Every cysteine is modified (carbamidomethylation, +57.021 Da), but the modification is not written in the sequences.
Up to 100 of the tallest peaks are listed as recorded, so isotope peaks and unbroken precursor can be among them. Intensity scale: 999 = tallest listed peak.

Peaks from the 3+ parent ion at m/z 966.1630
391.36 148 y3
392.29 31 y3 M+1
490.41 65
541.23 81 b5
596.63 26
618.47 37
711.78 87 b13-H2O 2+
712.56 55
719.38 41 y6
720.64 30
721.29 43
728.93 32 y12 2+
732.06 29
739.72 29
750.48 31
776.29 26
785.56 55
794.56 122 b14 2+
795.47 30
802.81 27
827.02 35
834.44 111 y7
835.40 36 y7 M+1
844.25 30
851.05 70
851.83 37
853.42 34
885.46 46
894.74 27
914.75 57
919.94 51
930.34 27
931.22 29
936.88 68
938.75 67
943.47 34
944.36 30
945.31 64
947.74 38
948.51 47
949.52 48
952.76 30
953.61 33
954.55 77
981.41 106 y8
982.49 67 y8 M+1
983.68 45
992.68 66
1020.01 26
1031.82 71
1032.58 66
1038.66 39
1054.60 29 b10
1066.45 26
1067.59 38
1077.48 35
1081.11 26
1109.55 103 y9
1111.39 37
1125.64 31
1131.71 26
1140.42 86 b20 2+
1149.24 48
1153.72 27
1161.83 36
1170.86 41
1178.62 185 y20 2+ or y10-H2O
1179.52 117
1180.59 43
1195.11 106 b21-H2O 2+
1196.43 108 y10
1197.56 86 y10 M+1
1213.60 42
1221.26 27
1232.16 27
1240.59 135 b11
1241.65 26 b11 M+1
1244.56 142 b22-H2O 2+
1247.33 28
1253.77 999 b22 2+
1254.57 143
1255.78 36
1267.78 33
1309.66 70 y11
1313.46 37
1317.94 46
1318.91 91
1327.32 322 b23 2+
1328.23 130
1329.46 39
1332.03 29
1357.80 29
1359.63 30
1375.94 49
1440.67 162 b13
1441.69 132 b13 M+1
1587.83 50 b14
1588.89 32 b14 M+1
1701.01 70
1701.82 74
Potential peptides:
- QLGIEPSLDTWSIFISQFDTQVFPK (prob. 98%)
Elemental formula: C136H202N30O40; Monoisotopic mass: 2895.4695 Da; Mass error: -0.8 ppm; Share of listed intensity explained: 53%; Backbone bonds with an ion: 13 of 24; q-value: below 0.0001; Protein match: Uncharacterized protein (A0A8W8IGH8); Location: 340-364; Species: Magallana gigas; Order not fixed by the main ion series: Q1-E5, P6-T10, S12-I13, Q21-V22, P24-K25

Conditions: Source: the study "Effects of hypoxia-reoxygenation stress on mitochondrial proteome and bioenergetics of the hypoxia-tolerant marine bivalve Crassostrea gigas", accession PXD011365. The sample analysed here came from Magallana gigas. Sample details: material: gill mitochondria; extract: phosphoprotein-enriched mitochondrial proteins. The digest was prepared with trypsin. Fragments were measured at unit resolution, so match them within 0.5 m/z.